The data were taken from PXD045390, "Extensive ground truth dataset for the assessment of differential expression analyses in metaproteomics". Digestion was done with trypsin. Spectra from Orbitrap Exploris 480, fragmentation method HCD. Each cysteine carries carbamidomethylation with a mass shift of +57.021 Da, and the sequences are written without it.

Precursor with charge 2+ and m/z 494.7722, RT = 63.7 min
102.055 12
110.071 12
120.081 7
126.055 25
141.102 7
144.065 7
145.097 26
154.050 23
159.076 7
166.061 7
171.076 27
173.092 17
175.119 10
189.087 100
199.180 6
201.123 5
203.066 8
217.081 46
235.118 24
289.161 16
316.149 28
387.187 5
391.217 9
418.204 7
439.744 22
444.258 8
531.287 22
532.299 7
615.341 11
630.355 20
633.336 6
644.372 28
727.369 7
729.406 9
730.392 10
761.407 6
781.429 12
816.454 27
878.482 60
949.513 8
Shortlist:
1. TASVDILNR, tentative, 50%
2. TASVDLLNR, tentative, 50%
Mass alone cannot separate the I and L versions.
Fragment annotation (best match): 175.119: y1 +R | 289.161: y2 +N | 630.355: y5 +DIL | 816.454: y7 +SV | 173.092: b2 +TA | 145.097: a2
Likely also present: SESDLAPHLIENR/3 at m/z 494.25, with 217.081: b2 | 418.204: y3 | 531.287: y4 | 644.372: y5 | 781.429: y6 | 878.482: y7 | 949.513: y8